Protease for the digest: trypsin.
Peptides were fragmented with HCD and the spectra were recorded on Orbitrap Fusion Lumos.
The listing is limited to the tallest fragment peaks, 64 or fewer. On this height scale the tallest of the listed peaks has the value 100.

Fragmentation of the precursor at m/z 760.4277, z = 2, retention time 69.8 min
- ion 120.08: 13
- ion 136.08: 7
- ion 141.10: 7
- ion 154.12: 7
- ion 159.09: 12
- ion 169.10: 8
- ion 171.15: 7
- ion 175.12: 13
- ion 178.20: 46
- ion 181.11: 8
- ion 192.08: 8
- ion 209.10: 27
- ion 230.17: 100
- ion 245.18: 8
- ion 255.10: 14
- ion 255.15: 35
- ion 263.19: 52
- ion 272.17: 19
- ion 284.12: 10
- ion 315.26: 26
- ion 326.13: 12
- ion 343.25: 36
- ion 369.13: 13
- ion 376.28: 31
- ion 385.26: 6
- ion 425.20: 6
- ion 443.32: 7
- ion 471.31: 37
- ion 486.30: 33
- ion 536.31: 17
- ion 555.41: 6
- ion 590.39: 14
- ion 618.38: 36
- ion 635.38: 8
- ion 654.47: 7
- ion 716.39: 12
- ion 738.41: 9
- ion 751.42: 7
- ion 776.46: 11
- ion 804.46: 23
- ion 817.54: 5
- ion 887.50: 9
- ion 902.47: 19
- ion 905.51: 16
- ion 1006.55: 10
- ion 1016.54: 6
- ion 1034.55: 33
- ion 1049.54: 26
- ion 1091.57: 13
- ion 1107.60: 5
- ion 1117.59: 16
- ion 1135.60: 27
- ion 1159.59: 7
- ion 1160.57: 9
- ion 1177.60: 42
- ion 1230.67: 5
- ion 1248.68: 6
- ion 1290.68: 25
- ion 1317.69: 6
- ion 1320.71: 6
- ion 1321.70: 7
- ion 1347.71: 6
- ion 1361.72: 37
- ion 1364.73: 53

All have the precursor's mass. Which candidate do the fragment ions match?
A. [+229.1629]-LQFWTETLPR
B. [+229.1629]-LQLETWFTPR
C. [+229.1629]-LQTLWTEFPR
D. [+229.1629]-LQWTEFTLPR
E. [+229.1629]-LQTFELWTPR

[+229.1629]-LQFWTETLPR, choice A.

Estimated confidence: 99%
Peak assignments:
* 175.12 = y1+
* 272.17 = y2+
* 385.26 = y3+
* 486.30 = y4+
* 716.39 = y6+
* 902.47 = y7+
* 1049.54 = y8+
* 1177.60 = y9+
* 343.25 = b1+
* 471.31 = b2+
* 618.38 = b3+
* 804.46 = b4+
* 905.51 = b5+
* 1034.55 = b6+
* 1135.60 = b7+
* 1248.68 = b8+
* 255.15 = y2-NH3+
* 1159.59 = y9-H2O+
* 1160.57 = y9-NH3+
* 887.50 = b5-H2O+
* 1016.54 = b6-H2O+
* 1117.59 = b7-H2O+
* 1230.67 = b8-H2O+
* 315.26 = a1+
* 443.32 = a2+
* 590.39 = a3+
* 776.46 = a4+
* 1006.55 = a6+
* 1107.60 = a7+
* 751.42 = parent-H2O++
* 120.08 = Imm-F
* 159.09 = Imm-W
* 230.17 = tag ion